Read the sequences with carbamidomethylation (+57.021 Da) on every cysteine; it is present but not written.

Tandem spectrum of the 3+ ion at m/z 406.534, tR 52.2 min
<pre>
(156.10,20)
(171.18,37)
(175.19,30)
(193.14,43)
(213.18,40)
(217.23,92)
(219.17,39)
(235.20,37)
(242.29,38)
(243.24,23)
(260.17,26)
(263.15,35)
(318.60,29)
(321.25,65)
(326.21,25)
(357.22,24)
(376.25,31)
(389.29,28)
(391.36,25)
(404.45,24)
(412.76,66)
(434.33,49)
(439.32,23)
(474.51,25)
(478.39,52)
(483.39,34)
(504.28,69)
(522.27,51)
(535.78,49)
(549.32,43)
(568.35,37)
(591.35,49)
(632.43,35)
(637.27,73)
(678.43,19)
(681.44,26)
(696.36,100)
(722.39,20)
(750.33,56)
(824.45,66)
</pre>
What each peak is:
| m/z | ion |
|---|---|
| 193.14 | y(2) |
| 235.20 | a(2) |
| 263.15 | b(2) |
| 321.25 | y(3) |
| 326.21 | b(5)-18^2 |
| 412.76 | y(7)^2 |
| 434.33 | y(4) |
| 478.39 | y(8)^2 |
| 504.28 | b(4)-18 or b(8)-18^2 |
| 522.27 | b(4) |
| 535.78 | y(9)^2 |
| 549.32 | y(5) |
| 678.43 | y(6)-18 |
| 696.36 | y(6) |
| 824.45 | y(7) |
Proposed sequence: FDMKFDIKSS (confidence 99%)
Mods: none; Theoretical neutral mass: 1216.5798 Da; Matched intensity: 47%; Bond coverage: 8 of 9; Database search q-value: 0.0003; Species: Pogona vitticeps; Residues whose order the peaks leave open: none

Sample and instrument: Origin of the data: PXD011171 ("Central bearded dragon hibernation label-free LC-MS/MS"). The sample was taken from Pogona vitticeps. The proteins underwent trypsin digestion. The experiment used Orbitrap Fusion Lumos as its mass spectrometer. Fragment tolerance: 0.5 m/z.